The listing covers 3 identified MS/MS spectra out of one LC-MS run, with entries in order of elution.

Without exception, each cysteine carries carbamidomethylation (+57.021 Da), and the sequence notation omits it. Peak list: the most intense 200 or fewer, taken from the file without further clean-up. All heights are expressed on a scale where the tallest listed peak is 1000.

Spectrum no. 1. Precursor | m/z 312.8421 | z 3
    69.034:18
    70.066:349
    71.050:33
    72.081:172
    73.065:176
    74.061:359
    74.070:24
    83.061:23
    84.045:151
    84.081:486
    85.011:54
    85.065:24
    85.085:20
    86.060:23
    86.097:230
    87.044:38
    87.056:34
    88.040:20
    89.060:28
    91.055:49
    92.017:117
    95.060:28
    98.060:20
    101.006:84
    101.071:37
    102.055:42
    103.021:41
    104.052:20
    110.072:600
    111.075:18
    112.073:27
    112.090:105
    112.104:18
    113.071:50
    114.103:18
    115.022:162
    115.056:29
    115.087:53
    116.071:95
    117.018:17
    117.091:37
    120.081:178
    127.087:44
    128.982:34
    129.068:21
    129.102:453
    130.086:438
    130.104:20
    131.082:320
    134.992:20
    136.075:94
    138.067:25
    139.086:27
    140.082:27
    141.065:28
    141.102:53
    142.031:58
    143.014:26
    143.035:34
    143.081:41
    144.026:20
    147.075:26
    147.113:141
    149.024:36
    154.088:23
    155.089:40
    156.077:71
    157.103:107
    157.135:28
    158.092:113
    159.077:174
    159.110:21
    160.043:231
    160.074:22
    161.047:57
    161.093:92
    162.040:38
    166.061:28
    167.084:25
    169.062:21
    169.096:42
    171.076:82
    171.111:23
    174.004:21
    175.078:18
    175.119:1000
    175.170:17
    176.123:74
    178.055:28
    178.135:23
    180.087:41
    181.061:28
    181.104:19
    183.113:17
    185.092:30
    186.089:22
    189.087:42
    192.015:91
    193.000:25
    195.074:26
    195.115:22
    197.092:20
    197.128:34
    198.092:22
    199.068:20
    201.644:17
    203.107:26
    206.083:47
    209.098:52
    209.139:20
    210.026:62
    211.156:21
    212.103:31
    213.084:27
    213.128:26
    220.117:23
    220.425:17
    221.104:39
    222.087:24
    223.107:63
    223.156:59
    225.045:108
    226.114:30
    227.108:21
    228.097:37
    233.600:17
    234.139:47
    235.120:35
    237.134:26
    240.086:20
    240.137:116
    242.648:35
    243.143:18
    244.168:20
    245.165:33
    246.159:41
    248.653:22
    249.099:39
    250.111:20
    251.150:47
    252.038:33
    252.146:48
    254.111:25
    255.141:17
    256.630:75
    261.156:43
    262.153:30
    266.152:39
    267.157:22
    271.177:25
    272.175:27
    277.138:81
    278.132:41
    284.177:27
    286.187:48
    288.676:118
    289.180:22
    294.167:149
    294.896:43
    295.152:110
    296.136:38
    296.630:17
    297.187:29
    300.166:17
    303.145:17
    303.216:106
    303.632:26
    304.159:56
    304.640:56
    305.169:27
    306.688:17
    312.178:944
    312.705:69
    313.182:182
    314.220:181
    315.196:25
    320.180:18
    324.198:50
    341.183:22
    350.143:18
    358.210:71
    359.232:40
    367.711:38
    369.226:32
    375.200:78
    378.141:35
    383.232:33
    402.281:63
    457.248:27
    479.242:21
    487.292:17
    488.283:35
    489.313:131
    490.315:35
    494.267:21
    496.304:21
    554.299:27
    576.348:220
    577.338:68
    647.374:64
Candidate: TTSASSVKR, probability 99%
Precursor error: +0.9 ppm | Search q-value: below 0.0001 | Source protein: Microtubule-associated protein 4 (Map4, P27546) | Residues whose order the peaks leave open: none
Annotation:
ion	m/z
y1	175.12
y2	303.22
y3	402.28
y3^2+	201.64
y4	489.31
y4^2+	245.17
y5	576.35
y5^2+	288.68
y6	647.37
y6^2+	324.20
y7^2+	367.71
y1-17	158.09
y2-17	286.19
y6-18^2+	315.20
b2-18	185.09
a1	74.06
immonium V	72.08
immonium K-17	84.08
immonium K-17 M+1	85.09
y1 M+1	176.12
y5^2+ M+1	289.18
y4 M+1	490.32

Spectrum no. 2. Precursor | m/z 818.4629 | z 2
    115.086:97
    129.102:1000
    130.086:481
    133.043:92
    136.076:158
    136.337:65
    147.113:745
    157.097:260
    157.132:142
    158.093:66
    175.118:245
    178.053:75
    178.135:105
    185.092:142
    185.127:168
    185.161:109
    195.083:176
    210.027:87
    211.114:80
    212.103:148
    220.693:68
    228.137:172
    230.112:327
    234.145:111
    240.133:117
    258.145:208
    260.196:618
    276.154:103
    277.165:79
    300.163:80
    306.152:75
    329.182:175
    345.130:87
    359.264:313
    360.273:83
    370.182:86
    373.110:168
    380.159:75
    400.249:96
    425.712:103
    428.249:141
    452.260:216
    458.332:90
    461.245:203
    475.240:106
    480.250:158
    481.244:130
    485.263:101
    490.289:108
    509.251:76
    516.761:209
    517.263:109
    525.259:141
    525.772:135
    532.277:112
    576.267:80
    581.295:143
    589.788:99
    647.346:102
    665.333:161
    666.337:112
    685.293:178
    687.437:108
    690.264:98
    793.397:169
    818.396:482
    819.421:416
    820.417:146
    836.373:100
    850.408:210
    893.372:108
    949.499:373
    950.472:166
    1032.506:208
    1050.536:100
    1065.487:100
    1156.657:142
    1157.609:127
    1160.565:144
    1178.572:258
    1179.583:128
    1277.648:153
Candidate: IATGHGQQGVTQVVLK, probability 99%
Precursor error: +0.5 ppm | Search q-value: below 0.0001 | Source protein: Host cell factor 1 (Hcfc1, Q61191) | Residues whose order the peaks leave open: I1-A2, T3-H5, G6-Q7
Annotation:
ion	m/z
y1	147.11
y2	260.20
y3	359.26
y4	458.33
y6	687.44
y11	1156.66
b2	185.13
b5	480.25
b7	665.33
b8	793.40
b9	850.41
b9^2+	425.71
b10	949.50
b10^2+	475.24
b11	1050.54
b11^2+	525.77
b12	1178.57
b12^2+	589.79
b13	1277.65
y1-18	129.10
y1-17	130.09
b11-18	1032.51
b11-18^2+	516.76
b12-18	1160.57
b12-17^2+	581.30
a2	157.13
a5	452.26
internal-GV	157.10
internal-TQ-18	212.10
internal-TQ	230.11
internal-GVT-18	240.13
internal-GVT	258.15
internal-VTQ	329.18
internal-VTQV	428.25
b11-18^2+ M+1	517.26
b7 M+1	666.34
b12 M+1	1179.58

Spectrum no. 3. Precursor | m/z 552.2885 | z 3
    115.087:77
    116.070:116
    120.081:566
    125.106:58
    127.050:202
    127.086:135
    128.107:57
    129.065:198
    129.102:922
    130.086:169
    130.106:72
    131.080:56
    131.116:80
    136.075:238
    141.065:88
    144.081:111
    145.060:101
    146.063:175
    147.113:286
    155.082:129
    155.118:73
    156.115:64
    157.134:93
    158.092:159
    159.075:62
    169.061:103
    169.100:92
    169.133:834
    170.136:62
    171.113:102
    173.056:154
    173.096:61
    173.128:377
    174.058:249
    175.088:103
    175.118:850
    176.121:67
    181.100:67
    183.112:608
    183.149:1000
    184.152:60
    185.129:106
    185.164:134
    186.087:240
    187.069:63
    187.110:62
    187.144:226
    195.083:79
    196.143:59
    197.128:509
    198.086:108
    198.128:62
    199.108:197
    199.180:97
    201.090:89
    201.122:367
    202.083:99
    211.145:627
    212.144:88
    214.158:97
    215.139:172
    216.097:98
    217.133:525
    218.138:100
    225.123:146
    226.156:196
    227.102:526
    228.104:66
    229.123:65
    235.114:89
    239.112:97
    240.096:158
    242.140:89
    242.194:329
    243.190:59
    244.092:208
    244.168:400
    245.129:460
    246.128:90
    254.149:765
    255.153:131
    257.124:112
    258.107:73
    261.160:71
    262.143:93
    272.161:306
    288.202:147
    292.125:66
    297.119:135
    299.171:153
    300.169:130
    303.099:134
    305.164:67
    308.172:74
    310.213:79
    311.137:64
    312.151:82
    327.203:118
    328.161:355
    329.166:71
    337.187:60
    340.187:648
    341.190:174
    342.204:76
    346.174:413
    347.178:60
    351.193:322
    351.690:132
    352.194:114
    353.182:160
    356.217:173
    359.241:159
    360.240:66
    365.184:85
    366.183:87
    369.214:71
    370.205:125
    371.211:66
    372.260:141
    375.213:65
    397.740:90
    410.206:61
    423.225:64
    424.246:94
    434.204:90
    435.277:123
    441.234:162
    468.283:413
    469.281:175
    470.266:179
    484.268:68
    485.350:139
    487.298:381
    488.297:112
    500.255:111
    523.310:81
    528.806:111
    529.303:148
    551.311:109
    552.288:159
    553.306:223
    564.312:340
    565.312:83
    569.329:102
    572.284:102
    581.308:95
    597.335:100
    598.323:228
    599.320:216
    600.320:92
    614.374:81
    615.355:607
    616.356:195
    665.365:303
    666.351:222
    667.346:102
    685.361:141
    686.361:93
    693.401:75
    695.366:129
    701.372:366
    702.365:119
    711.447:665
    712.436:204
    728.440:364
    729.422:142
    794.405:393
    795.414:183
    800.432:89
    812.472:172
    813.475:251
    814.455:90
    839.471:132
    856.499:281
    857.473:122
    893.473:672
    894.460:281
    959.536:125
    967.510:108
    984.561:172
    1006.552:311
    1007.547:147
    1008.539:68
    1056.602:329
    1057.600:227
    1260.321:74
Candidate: GDAEGQLQQLQQALR, probability 99%
Precursor error: +0.1 ppm | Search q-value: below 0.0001 | Source protein: Rootletin (Crocc, Q8CJ40) | Residues whose order the peaks leave open: G1-D2, E4-L7
Annotation:
ion	m/z
y1	175.12
y2	288.20
y3	359.24
y4	487.30
y5	615.36
y6	728.44
y7	856.50
y8	984.56
b2	173.06
b3	244.09
y1-17	158.09
y7-17	839.47
y8-17^2+	484.27
a2	145.06
a3	216.10
precursor^3+	552.29
y1 M+1	176.12
y3 M+1	360.24
y4 M+1	488.30
y5 M+1	616.36
Probably mixed in: LSAMPVPFTPELKPK (3+), giving y1 147.11, b2 201.12, b3 272.16, y3 372.26, b5 500.26, b6 599.32, y9 1056.60

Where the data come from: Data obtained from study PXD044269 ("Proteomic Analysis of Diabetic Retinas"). Sample from Mus musculus. The study asks how diabetes changes the retinal proteome and O-glycoproteome in mice. Retinas from streptozotocin-induced diabetic and vehicle-treated control mice were taken 12 weeks after injection and analysed by global GeLC-MS/MS proteomics, with a separate O-glycan enriched workflow. The sample: strain: C57BL/6J; material: retina; extract: global proteome (no glycan enrichment). The peptides come from proteins digested with trypsin. These are HCD spectra acquired on LTQ Orbitrap Velos.